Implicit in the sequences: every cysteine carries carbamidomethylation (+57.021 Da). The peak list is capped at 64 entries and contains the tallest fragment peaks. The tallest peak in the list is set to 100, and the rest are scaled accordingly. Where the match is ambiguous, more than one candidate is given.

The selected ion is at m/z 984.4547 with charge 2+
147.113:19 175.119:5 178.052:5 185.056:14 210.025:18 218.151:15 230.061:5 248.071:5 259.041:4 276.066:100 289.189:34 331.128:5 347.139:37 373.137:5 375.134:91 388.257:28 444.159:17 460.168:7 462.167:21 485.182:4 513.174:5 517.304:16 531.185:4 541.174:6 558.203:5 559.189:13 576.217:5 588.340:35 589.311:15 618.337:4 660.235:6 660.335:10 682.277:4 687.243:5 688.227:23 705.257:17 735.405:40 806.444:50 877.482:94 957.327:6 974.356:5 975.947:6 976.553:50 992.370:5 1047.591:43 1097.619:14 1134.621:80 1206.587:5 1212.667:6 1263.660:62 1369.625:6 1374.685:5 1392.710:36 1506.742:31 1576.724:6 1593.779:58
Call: CDVSNEESAVAAFAEVAAK
Probability: 99%
Modifications: only the fixed ones
Elemental formula: C82H130N22O32S
Share of listed intensity explained: 87%
Observed mass: 1966.895 Da
Order not shown by the fragments: C1-D2
Labelled peaks:
- 147.113: y(1)
- 218.151: y(2)
- 248.071: a(2)
- 276.066: b(2)
- 289.189: y(3)
- 331.128: internal-SNE
- 347.139: a(3)
- 373.137: internal-NEE
- 375.134: b(3)
- 388.257: y(4)
- 444.159: b(4)-H2O
- 460.168: internal-SNEE
- 462.167: b(4)
- 517.304: y(5)
- 558.203: b(5)-H2O
- 559.189: b(5)-NH3
- 576.217: b(5)
- 588.340: y(6)
- 687.243: b(6)-H2O
- 688.227: b(6)-NH3
- 705.257: b(6)
- 735.405: y(7)
- 806.444: y(8)
- 877.482: y(9)
- 974.356: b(9)-H2O
- 975.947: parent-NH3++
- 976.553: y(10)
- 992.370: b(9)
- 1047.591: y(11)
- 1134.621: y(12)
- 1263.660: y(13)
- 1374.685: y(14)-H2O
- 1392.710: y(14)
- 1506.742: y(15)
- 1593.779: y(16)

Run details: The protease here was trypsin. The instrument in this experiment was Q Exactive.